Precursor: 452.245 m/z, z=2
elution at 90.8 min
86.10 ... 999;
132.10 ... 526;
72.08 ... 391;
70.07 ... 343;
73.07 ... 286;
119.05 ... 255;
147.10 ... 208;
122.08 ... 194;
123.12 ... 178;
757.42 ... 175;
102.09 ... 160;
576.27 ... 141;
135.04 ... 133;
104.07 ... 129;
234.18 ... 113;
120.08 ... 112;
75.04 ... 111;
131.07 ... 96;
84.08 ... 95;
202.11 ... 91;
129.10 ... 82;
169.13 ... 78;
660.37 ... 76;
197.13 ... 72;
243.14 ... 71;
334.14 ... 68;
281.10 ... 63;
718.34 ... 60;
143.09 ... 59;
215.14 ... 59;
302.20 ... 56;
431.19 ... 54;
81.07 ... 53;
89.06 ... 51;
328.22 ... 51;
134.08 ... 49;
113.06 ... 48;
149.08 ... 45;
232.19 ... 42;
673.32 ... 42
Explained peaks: 70.07 = immonium P | 72.08 = immonium V | 86.10 = immonium L/I | 120.08 = immonium F | 132.10 = y1 | 169.13 = internal PV-CO | 197.13 = internal PV | 215.14 = a2 | 243.14 = b2 | 328.22 = y3 | 334.14 = internal EFG | 431.19 = internal FGEP | 576.27 = b5 | 673.32 = b6
Assignment: LEFGEPVL
Probability correct: 0.98
Lower-ranked matches: none
Share of listed intensity explained: 51%
Cleavages seen: 4 of 7
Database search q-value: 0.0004
Organism: Homo sapiens

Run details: Sample source (organism): Homo sapiens. Sample details: strain: HMy2.C1R transfected with HLA-B*40:02; material: B lymphoblastoid cells; extract: HLA class I-bound peptides (W6/32 immunoaffinity, acid elution). The spectra come from peptides that were not subjected to protease digestion. Mass spectrometer Q Exactive, fragmentation HCD.